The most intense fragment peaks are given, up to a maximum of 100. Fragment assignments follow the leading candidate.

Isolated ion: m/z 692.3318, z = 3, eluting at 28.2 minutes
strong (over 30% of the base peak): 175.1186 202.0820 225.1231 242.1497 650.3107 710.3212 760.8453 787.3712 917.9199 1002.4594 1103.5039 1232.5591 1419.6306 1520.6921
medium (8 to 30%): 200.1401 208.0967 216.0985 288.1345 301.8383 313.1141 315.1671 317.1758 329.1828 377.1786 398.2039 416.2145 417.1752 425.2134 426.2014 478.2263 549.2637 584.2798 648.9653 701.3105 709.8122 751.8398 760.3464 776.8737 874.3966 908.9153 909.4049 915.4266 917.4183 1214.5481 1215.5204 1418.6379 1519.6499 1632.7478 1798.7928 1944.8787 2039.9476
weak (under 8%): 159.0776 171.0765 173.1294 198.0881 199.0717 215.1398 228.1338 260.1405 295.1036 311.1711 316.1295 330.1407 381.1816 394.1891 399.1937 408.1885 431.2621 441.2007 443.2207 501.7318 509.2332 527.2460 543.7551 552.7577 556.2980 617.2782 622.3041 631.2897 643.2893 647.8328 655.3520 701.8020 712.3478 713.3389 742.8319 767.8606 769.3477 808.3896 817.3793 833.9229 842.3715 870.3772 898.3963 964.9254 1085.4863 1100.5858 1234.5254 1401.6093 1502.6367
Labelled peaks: 175.1186 is y1; 377.1786 is y3; 478.2263 is y4; 549.2637 is y5; 650.3107 is y6; 787.3712 is y7; 394.1891 is y7 2+; 915.4266 is y8; 1002.4594 is y9; 501.7318 is y9 2+; 1103.5039 is y10; 1232.5591 is y11; 1418.6379 is y12; 709.8122 is y12 2+; 1519.6499 is y13; 760.3464 is y13 2+; 1632.7478 is y14; 917.4183 is y16 2+; 242.1497 is b2; 329.1828 is b3; 443.2207 is b4; 556.2980 is b5; 713.3389 is b12 2+; 769.3477 is y7-H2O; 898.3963 is y8-NH3; 1085.4863 is y10-H2O; 1214.5481 is y11-H2O; 1215.5204 is y11-NH3; 1401.6093 is y12-NH3; 701.3105 is y12-NH3 2+; 1502.6367 is y13-NH3; 751.8398 is y13-NH3 2+; 908.9153 is y16-NH3 2+; 1944.8787 is y17-NH3; 225.1231 is b2-NH3; 311.1711 is b3-H2O; 425.2134 is b4-H2O; 426.2014 is b4-NH3; 198.0881 is int(QS-H2O); 200.1401 is int(NI-CO); 202.0820 is int(SN); 215.1398 is int(IT); 216.0985 is int(QS); 228.1338 is int(NI); 260.1405 is int(TW-CO); 288.1345 is int(TW); 315.1671 is int(SNI); 316.1295 is int(WE); 330.1407 is int(QSN); 416.2145 is int(SNIT); 417.1752 is int(TWE)
Best match: IQSNITWETSQHTATSDR
Confidence in the match: confident
PTMs: none
Elemental formula: C86H135N27O33
Calculated mass: 2073.9716 Da
Precursor error: +1.0 ppm
Intensity explained: 66%
Bond coverage: 15 of 17
Species: Sordaria macrospora

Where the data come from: Species of origin: Sordaria macrospora. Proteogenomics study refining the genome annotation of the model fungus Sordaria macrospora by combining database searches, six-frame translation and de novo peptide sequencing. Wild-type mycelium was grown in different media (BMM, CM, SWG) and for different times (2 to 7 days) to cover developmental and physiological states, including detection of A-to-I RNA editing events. Recorded for this sample: strain: R19027 (wild type); genotype: wild type; genome: PRJNA391581; material: mycelium; time: 7 days; medium: BMM liquid medium; method: trypsin digestion, pH 8. Digested with trypsin.